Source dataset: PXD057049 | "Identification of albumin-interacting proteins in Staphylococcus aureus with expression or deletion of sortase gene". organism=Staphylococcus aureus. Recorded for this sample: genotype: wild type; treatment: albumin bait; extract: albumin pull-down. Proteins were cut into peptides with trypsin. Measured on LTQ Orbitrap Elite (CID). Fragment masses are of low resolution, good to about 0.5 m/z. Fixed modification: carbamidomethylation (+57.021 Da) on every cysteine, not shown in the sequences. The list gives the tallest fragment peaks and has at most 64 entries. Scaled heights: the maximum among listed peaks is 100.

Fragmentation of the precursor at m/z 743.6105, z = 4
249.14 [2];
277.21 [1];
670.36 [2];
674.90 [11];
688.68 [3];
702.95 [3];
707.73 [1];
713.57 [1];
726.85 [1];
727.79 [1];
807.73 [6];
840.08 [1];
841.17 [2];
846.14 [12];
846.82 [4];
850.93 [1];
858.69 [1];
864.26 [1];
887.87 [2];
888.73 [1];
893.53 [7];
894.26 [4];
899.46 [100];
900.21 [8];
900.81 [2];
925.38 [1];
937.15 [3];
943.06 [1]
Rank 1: unidentified